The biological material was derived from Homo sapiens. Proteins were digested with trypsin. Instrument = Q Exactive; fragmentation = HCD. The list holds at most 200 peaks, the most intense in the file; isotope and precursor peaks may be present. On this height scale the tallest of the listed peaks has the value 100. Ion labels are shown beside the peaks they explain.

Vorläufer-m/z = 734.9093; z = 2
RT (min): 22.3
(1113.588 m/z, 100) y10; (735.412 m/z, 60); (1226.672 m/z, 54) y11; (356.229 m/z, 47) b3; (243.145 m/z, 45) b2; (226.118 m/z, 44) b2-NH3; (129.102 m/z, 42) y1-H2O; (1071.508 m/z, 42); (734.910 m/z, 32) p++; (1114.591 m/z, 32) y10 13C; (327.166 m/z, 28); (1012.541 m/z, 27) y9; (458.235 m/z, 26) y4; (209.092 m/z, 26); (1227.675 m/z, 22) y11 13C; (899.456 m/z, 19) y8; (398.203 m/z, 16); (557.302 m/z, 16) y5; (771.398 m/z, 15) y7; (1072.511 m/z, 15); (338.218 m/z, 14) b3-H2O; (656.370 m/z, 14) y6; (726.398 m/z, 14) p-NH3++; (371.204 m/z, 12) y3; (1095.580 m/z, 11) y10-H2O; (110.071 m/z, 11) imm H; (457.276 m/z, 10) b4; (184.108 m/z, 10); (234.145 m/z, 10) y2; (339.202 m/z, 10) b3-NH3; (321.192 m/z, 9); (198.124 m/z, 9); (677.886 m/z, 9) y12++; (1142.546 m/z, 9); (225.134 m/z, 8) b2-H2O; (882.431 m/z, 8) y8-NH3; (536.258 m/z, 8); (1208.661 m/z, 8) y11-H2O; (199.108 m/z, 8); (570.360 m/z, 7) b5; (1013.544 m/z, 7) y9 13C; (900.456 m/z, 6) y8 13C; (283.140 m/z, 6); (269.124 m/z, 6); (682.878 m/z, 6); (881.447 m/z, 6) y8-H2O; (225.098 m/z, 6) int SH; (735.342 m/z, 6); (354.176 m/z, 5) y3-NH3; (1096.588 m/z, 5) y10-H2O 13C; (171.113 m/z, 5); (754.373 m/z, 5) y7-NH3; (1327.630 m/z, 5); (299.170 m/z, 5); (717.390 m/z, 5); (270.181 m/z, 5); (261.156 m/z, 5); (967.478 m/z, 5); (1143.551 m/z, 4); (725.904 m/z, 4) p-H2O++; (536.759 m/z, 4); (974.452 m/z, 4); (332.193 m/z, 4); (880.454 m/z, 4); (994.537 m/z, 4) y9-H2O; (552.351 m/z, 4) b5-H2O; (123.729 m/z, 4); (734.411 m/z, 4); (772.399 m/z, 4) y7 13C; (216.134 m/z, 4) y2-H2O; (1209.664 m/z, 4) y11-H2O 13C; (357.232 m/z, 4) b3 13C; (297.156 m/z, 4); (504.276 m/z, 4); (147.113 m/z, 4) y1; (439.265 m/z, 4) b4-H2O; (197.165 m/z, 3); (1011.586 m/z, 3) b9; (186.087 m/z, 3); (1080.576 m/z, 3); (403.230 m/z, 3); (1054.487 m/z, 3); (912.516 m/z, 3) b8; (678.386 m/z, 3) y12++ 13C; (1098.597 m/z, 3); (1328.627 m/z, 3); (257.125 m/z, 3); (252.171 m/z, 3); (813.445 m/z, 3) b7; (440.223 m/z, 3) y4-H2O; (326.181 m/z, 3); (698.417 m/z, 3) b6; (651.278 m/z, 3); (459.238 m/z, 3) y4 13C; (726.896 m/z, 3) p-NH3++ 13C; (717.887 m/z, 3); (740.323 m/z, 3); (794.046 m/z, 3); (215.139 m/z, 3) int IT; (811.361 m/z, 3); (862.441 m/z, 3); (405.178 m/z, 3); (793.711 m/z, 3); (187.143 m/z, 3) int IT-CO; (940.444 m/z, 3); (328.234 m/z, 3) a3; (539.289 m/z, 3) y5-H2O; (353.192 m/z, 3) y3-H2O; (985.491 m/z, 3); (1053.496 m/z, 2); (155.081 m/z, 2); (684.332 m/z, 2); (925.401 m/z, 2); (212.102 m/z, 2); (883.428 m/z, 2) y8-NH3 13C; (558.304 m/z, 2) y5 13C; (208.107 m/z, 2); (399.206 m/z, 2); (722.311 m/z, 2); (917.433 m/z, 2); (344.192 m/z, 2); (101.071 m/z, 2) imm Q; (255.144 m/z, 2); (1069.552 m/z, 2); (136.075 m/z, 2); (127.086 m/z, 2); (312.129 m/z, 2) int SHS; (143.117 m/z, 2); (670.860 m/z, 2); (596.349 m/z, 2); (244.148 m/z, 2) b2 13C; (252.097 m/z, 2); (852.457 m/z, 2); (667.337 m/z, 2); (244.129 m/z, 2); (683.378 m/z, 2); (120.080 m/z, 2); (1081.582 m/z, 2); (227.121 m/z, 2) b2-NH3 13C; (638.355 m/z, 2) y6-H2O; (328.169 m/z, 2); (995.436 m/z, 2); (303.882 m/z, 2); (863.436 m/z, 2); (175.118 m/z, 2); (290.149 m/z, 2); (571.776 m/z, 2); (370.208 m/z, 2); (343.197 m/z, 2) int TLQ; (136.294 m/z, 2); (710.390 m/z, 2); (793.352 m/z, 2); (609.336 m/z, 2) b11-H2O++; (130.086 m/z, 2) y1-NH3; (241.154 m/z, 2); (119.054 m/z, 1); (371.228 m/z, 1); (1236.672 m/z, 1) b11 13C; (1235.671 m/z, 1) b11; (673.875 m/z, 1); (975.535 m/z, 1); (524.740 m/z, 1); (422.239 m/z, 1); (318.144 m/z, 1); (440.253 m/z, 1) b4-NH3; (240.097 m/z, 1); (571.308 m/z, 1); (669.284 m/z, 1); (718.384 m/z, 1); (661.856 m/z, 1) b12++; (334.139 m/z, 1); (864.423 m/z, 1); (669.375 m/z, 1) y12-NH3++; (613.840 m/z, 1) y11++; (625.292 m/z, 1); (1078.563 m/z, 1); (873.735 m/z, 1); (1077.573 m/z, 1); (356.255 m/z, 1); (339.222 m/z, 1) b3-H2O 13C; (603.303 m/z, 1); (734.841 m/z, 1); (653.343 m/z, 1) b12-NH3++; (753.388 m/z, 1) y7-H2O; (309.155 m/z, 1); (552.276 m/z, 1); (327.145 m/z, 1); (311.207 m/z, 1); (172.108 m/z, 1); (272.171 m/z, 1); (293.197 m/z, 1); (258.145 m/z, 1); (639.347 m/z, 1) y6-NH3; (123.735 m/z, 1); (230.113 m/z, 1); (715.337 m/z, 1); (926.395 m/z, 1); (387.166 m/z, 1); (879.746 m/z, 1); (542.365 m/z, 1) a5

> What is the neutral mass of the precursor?
Taking the proton mass 1.00728 off the m/z and then multiplying by 2 gives 1467.804 Da.

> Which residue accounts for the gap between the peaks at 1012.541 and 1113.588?
Taking the difference yields 101.047, in agreement with threonine (T), residue mass 101.048.

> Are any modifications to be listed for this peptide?
No, none.

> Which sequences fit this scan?
NKITLQDVVSHSK [confident]